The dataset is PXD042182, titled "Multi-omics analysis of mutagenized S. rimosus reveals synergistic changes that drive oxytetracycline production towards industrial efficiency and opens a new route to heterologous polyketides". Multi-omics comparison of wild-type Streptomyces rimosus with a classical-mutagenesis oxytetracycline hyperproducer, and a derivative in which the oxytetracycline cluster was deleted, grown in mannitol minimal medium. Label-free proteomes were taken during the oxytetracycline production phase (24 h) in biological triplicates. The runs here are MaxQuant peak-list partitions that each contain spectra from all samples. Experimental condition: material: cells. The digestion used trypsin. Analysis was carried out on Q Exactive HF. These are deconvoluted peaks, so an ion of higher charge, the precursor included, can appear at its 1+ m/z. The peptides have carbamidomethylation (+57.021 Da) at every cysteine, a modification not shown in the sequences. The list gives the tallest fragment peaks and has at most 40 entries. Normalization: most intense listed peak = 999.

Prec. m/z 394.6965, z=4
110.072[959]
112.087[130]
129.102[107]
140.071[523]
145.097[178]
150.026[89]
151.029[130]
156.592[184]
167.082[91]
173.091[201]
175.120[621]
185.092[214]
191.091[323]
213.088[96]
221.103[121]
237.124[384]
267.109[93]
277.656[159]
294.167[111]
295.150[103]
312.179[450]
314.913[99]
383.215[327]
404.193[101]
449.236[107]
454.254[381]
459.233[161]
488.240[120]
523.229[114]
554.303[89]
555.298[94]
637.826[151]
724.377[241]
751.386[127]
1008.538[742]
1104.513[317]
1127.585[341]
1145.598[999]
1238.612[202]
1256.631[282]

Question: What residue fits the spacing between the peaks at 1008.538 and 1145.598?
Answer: The two peaks differ by 137.060; this matches histidine (H), residue mass 137.059.

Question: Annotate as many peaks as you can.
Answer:
y10 1145.598
imm H 110.072
y9 1008.538
y1 175.120
y2 312.179
y4 454.254
y10-H2O 1127.585
y3 383.215
b10-H2O 1104.513
y11-H2O 1256.631
int TA 173.091
y2^2 156.592
int TA-CO 145.097
y11^2 637.826
imm R-NH3 112.087
y7 751.386
b9-H2O^2 488.240
y2-H2O 294.167
y12^3 449.236
y2-NH3 295.150
b7-H2O^2 404.193
b2-H2O 213.088
int EH 267.109

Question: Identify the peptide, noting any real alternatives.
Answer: ETAEHTRPAEAAHR
Confidence: 0.99
Lower-ranked matches: none close

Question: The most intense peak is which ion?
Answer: The identity of the m/z 1145.598 peak is y10: the last 10 residues (HTRPAEAAHR), charge 1+.

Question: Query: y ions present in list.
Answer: y1, y2, y3, y4, y7, y9, y10, y11 and y12.

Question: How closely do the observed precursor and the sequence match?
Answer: A theoretical m/z of 394.6960 puts the error at +1.2 ppm.

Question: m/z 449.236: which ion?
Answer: The peak at m/z 449.236 belongs to y12^3, i.e. the last 12 residues (AEHTRPAEAAHR), charge 3+.